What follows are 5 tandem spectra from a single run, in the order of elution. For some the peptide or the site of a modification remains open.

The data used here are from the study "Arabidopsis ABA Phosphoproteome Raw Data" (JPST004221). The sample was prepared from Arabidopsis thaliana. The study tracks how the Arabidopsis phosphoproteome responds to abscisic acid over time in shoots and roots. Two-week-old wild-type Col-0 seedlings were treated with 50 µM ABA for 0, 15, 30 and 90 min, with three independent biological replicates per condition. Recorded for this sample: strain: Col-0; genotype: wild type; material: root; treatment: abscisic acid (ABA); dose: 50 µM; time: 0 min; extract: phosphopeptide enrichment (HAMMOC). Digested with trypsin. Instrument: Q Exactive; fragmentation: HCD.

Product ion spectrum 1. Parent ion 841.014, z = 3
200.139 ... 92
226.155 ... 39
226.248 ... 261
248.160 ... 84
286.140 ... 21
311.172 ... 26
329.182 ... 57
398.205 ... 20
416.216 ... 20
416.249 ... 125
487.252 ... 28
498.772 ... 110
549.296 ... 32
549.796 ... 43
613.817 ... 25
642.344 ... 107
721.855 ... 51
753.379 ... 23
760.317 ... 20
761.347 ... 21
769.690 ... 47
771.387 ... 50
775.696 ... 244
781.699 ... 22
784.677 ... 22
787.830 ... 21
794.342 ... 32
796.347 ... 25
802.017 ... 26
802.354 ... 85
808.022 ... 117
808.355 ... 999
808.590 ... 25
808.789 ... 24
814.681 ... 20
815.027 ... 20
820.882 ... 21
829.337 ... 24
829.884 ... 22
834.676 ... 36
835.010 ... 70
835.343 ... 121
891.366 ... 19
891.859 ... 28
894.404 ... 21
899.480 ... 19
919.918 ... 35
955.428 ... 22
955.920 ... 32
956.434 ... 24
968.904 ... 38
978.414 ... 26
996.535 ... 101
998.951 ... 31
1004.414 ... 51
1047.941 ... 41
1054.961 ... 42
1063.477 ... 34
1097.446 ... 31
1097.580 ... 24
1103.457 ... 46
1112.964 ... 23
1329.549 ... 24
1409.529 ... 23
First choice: AKESAS[Phospho]ES[Phospho]ESEETPKEPEPATK
Reliability: fairly high
Lower-ranked matches: AKESAS[Phospho]ESES[Phospho]EETPKEPEPATK (very low)
The doubt is over which residue is modified.
Modified residues: phosphorylation on S6 and phosphorylation on S8
Calculated mass: 2520.0194 Da
Ions assigned (top candidate):
200.139 ... 92 <b2>
226.155 ... 39 <internal PK>
226.248 ... 261 <unknown>
248.160 ... 84 <y2>
286.140 ... 21 <unknown>
311.172 ... 26 <b3-H2O>
329.182 ... 57 <b3>
398.205 ... 20 <b4-H2O>
416.216 ... 20 <b4>
416.249 ... 125 <y4>
487.252 ... 28 <b5>
498.772 ... 110 <y9++>
549.296 ... 32 <y10++>
549.796 ... 43 <y10++ isotope>
613.817 ... 25 <y11++>
642.344 ... 107 <y6>
721.855 ... 51 <y13++>
753.379 ... 23 <y7-H2O>
760.317 ... 20 <unknown>
761.347 ... 21 <unknown>
769.690 ... 47 <unknown>
771.387 ... 50 <y7>
775.696 ... 244 <unknown>
781.699 ... 22 <unknown>
784.677 ... 22 <unknown>
787.830 ... 21 <unknown>
794.342 ... 32 <unknown>
796.347 ... 25 <unknown>
802.017 ... 26 <unknown>
802.354 ... 85 <unknown>
808.022 ... 117 <unknown>
808.355 ... 999 <precursor-H3PO4+++>
808.590 ... 25 <unknown>
808.789 ... 24 <unknown>
814.681 ... 20 <unknown>
815.027 ... 20 <unknown>
820.882 ... 21 <y15-H3PO4++>
829.337 ... 24 <unknown>
829.884 ... 22 <unknown>
834.676 ... 36 <unknown>
835.010 ... 70 <precursor-H2O+++>
835.343 ... 121 <precursor-NH3+++>
891.366 ... 19 <b16-H3PO4++>
891.859 ... 28 <unknown>
894.404 ... 21 <unknown>
899.480 ... 19 <y8>
919.918 ... 35 <unknown>
955.428 ... 22 <unknown>
955.920 ... 32 <unknown>
956.434 ... 24 <unknown>
968.904 ... 38 <y17-H3PO4++>
978.414 ... 26 <unknown>
996.535 ... 101 <y9>
998.951 ... 31 <unknown>
1004.414 ... 51 <b18-H3PO4++>
1047.941 ... 41 <y19-H3PO4++>
1054.961 ... 42 <unknown>
1063.477 ... 34 <unknown>
1097.446 ... 31 <unknown>
1097.580 ... 24 <y10>
1103.457 ... 46 <unknown>
1112.964 ... 23 <unknown>
1329.549 ... 24 <unknown>
1409.529 ... 23 <unknown>

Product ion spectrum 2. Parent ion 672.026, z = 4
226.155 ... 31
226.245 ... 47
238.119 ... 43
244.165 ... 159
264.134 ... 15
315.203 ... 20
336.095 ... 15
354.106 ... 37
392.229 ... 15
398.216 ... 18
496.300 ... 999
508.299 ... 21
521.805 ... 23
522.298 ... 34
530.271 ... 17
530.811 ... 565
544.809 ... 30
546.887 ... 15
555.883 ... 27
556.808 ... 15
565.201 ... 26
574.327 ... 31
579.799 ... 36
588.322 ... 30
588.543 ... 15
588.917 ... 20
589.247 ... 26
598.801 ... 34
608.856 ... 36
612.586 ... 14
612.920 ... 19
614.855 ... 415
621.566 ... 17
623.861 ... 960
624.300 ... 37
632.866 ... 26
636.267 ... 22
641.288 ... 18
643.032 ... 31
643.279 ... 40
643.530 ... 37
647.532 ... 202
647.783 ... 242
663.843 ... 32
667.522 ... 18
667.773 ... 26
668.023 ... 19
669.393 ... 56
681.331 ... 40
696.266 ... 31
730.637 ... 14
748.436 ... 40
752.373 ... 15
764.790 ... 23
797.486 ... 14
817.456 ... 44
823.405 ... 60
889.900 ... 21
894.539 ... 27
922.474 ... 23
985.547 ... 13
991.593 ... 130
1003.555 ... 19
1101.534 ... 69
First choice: S[Phospho]HEDNPFGGHTDDHHVAAPADHNK
Reliability: fairly high
Modified residues: phosphorylation on S1
Calculated mass: 2684.0790 Da
Ions assigned:
226.155 ... 31 <unknown>
226.245 ... 47 <unknown>
238.119 ... 43 <unknown>
244.165 ... 159 <unknown>
264.134 ... 15 <unknown>
315.203 ... 20 <unknown>
336.095 ... 15 <unknown>
354.106 ... 37 <unknown>
392.229 ... 15 <unknown>
398.216 ... 18 <y3>
496.300 ... 999 <unknown>
508.299 ... 21 <unknown>
521.805 ... 23 <unknown>
522.298 ... 34 <unknown>
530.271 ... 17 <y10++>
530.811 ... 565 <unknown>
544.809 ... 30 <unknown>
546.887 ... 15 <unknown>
555.883 ... 27 <unknown>
556.808 ... 15 <unknown>
565.201 ... 26 <b5-H3PO4>
574.327 ... 31 <unknown>
579.799 ... 36 <unknown>
588.322 ... 30 <unknown>
588.543 ... 15 <b15+++>
588.917 ... 20 <unknown>
589.247 ... 26 <unknown>
598.801 ... 34 <y11++>
608.856 ... 36 <unknown>
612.586 ... 14 <unknown>
612.920 ... 19 <unknown>
614.855 ... 415 <unknown>
621.566 ... 17 <b16+++>
623.861 ... 960 <unknown>
624.300 ... 37 <unknown>
632.866 ... 26 <unknown>
636.267 ... 22 <unknown>
641.288 ... 18 <unknown>
643.032 ... 31 <unknown>
643.279 ... 40 <unknown>
643.530 ... 37 <unknown>
647.532 ... 202 <precursor-H3PO4++++>
647.783 ... 242 <precursor-H3PO4++++ isotope>
663.843 ... 32 <unknown>
667.522 ... 18 <precursor-H2O++++>
667.773 ... 26 <precursor-NH3++++>
668.023 ... 19 <precursor-NH3++++ isotope>
669.393 ... 56 <unknown>
681.331 ... 40 <y6>
696.266 ... 31 <b13-H3PO4++>
730.637 ... 14 <unknown>
748.436 ... 40 <unknown>
752.373 ... 15 <y7>
764.790 ... 23 <b14-H3PO4++>
797.486 ... 14 <unknown>
817.456 ... 44 <unknown>
823.405 ... 60 <y8>
889.900 ... 21 <y17++>
894.539 ... 27 <unknown>
922.474 ... 23 <y9>
985.547 ... 13 <unknown>
991.593 ... 130 <unknown>
1003.555 ... 19 <unknown>
1101.534 ... 69 <unknown>

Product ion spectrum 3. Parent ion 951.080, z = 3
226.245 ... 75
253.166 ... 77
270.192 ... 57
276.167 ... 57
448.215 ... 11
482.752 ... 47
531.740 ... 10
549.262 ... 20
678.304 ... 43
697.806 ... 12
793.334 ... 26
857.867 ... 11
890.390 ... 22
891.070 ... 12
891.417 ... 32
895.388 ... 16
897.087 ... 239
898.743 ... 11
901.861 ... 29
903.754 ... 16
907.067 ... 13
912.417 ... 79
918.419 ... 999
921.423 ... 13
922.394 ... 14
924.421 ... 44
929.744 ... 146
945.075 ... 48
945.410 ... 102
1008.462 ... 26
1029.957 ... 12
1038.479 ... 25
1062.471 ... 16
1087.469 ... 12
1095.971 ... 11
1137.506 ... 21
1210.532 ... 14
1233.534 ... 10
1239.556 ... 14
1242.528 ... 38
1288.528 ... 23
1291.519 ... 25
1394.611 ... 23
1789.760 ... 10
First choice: IRPAGS[Phospho]REDM[Oxidation]TFGAEESKDESGETR
Reliability: fairly high
Modified residues: phosphorylation on S6 and oxidation on M10
Calculated mass: 2850.2127 Da
Ions assigned:
226.245 ... 75 <unknown>
253.166 ... 77 <b2-NH3>
270.192 ... 57 <b2>
276.167 ... 57 <y2>
448.215 ... 11 <unknown>
482.752 ... 47 <b9-H3PO4++>
531.740 ... 10 <b9++>
549.262 ... 20 <y5>
678.304 ... 43 <y6>
697.806 ... 12 <y13++>
793.334 ... 26 <y7>
857.867 ... 11 <b15++>
890.390 ... 22 <unknown>
891.070 ... 12 <unknown>
891.417 ... 32 <unknown>
895.388 ... 16 <y16++>
897.087 ... 239 <unknown>
898.743 ... 11 <unknown>
901.861 ... 29 <unknown>
903.754 ... 16 <unknown>
907.067 ... 13 <unknown>
912.417 ... 79 <unknown>
918.419 ... 999 <precursor-H3PO4+++>
921.423 ... 13 <y8>
922.394 ... 14 <b16++>
924.421 ... 44 <unknown>
929.744 ... 146 <precursor-CH4SO+++>
945.075 ... 48 <precursor-H2O+++>
945.410 ... 102 <precursor-NH3+++>
1008.462 ... 26 <y9>
1029.957 ... 12 <b18++>
1038.479 ... 25 <b19-H3PO4++>
1062.471 ... 16 <b9>
1087.469 ... 12 <b19++>
1095.971 ... 11 <unknown>
1137.506 ... 21 <y10>
1210.532 ... 14 <unknown>
1233.534 ... 10 <unknown>
1239.556 ... 14 <b23-H3PO4++>
1242.528 ... 38 <y23-H3PO4++>
1288.528 ... 23 <b23++>
1291.519 ... 25 <y23++>
1394.611 ... 23 <y13>
1789.760 ... 10 <y16>

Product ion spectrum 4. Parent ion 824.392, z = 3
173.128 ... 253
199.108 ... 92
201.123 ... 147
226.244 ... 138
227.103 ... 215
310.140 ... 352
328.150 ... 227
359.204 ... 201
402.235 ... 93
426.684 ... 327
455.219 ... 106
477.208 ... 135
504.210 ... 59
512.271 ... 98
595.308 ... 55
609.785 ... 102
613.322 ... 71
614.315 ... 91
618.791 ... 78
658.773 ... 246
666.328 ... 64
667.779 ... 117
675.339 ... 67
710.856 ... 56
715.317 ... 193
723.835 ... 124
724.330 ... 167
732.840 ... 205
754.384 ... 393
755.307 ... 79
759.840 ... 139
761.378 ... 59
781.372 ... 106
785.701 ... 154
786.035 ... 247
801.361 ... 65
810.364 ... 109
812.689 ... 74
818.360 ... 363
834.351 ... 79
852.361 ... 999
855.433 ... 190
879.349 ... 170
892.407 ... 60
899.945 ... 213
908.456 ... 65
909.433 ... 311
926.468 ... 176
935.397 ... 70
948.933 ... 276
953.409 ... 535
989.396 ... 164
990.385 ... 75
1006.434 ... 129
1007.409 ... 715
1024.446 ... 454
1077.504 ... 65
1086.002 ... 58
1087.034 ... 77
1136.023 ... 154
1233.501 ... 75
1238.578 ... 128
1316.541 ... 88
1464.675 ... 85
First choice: TVTSSVPGSLSQKES[Phospho]ETGDVPGTK
Reliability: very low
Lower-ranked matches: TVTSSVPGSLSQKESET[Phospho]GDVPGTK (very low)
The doubt is over which residue is modified.
Ions assigned (top candidate):
173.128 ... 253 <a2>
199.108 ... 92 <unknown>
201.123 ... 147 <b2>
226.244 ... 138 <unknown>
227.103 ... 215 <unknown>
310.140 ... 352 <unknown>
328.150 ... 227 <unknown>
359.204 ... 201 <unknown>
402.235 ... 93 <y4>
426.684 ... 327 <unknown>
455.219 ... 106 <unknown>
477.208 ... 135 <unknown>
504.210 ... 59 <unknown>
512.271 ... 98 <unknown>
595.308 ... 55 <unknown>
609.785 ... 102 <unknown>
613.322 ... 71 <unknown>
614.315 ... 91 <unknown>
618.791 ... 78 <unknown>
658.773 ... 246 <unknown>
666.328 ... 64 <unknown>
667.779 ... 117 <unknown>
675.339 ... 67 <unknown>
710.856 ... 56 <unknown>
715.317 ... 193 <unknown>
723.835 ... 124 <unknown>
724.330 ... 167 <unknown>
732.840 ... 205 <unknown>
754.384 ... 393 <unknown>
755.307 ... 79 <unknown>
759.840 ... 139 <unknown>
761.378 ... 59 <unknown>
781.372 ... 106 <unknown>
785.701 ... 154 <unknown>
786.035 ... 247 <unknown>
801.361 ... 65 <unknown>
810.364 ... 109 <unknown>
812.689 ... 74 <unknown>
818.360 ... 363 <unknown>
834.351 ... 79 <unknown>
852.361 ... 999 <unknown>
855.433 ... 190 <unknown>
879.349 ... 170 <unknown>
892.407 ... 60 <unknown>
899.945 ... 213 <y18-H3PO4++>
908.456 ... 65 <unknown>
909.433 ... 311 <unknown>
926.468 ... 176 <unknown>
935.397 ... 70 <unknown>
948.933 ... 276 <y18++>
953.409 ... 535 <unknown>
989.396 ... 164 <unknown>
990.385 ... 75 <unknown>
1006.434 ... 129 <unknown>
1007.409 ... 715 <unknown>
1024.446 ... 454 <unknown>
1077.504 ... 65 <unknown>
1086.002 ... 58 <unknown>
1087.034 ... 77 <y22-H3PO4++>
1136.023 ... 154 <y22++>
1233.501 ... 75 <unknown>
1238.578 ... 128 <unknown>
1316.541 ... 88 <unknown>
1464.675 ... 85 <unknown>

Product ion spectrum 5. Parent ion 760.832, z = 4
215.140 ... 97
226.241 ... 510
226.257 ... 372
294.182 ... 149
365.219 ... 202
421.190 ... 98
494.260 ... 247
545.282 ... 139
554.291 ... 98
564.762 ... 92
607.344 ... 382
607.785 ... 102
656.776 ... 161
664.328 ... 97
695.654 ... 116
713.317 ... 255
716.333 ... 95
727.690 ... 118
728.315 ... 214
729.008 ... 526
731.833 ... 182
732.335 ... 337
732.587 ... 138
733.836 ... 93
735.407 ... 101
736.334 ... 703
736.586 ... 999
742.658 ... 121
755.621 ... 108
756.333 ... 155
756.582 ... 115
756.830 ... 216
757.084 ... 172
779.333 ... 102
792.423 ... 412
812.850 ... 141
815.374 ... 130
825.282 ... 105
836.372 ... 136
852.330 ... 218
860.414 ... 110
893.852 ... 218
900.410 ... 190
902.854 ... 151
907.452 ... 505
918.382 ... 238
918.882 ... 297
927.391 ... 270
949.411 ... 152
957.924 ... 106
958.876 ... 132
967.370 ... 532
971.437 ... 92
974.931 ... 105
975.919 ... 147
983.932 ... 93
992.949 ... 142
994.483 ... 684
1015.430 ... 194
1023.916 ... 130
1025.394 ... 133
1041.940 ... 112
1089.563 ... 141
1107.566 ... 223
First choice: KS[Phospho]NENGDTPNHPM[Oxidation]GQTELSDGQLEAFK
Reliability: medium
Lower-ranked matches: KSNENGDT[Phospho]PNHPM[Oxidation]GQTELSDGQLEAFK (very low)
The doubt is over which residue is modified.
Ions assigned (top candidate):
215.140 ... 97 <unknown>
226.241 ... 510 <unknown>
226.257 ... 372 <unknown>
294.182 ... 149 <y2>
365.219 ... 202 <y3>
421.190 ... 98 <unknown>
494.260 ... 247 <y4>
545.282 ... 139 <y10-H2O++>
554.291 ... 98 <y10++>
564.762 ... 92 <unknown>
607.344 ... 382 <y5>
607.785 ... 102 <unknown>
656.776 ... 161 <unknown>
664.328 ... 97 <unknown>
695.654 ... 116 <unknown>
713.317 ... 255 <unknown>
716.333 ... 95 <unknown>
727.690 ... 118 <unknown>
728.315 ... 214 <unknown>
729.008 ... 526 <unknown>
731.833 ... 182 <unknown>
732.335 ... 337 <unknown>
732.587 ... 138 <unknown>
733.836 ... 93 <unknown>
735.407 ... 101 <y6>
736.334 ... 703 <precursor-H3PO4++++>
736.586 ... 999 <precursor-H3PO4++++ isotope>
742.658 ... 121 <unknown>
755.621 ... 108 <unknown>
756.333 ... 155 <precursor-H2O++++>
756.582 ... 115 <precursor-NH3++++>
756.830 ... 216 <precursor-NH3++++ isotope>
757.084 ... 172 <precursor-NH3++++ 2nd isotope>
779.333 ... 102 <unknown>
792.423 ... 412 <y7>
812.850 ... 141 <unknown>
815.374 ... 130 <unknown>
825.282 ... 105 <b7>
836.372 ... 136 <unknown>
852.330 ... 218 <b15++>
860.414 ... 110 <unknown>
893.852 ... 218 <b16-H2O++>
900.410 ... 190 <unknown>
902.854 ... 151 <b16++>
907.452 ... 505 <y8>
918.382 ... 238 <b17-H3PO4++>
918.882 ... 297 <b17-H3PO4++ isotope>
927.391 ... 270 <unknown>
949.411 ... 152 <unknown>
957.924 ... 106 <unknown>
958.876 ... 132 <unknown>
967.370 ... 532 <b17++>
971.437 ... 92 <unknown>
974.931 ... 105 <b18-H3PO4++>
975.919 ... 147 <unknown>
983.932 ... 93 <unknown>
992.949 ... 142 <unknown>
994.483 ... 684 <y9>
1015.430 ... 194 <unknown>
1023.916 ... 130 <b18++>
1025.394 ... 133 <unknown>
1041.940 ... 112 <unknown>
1089.563 ... 141 <y10-H2O>
1107.566 ... 223 <y10>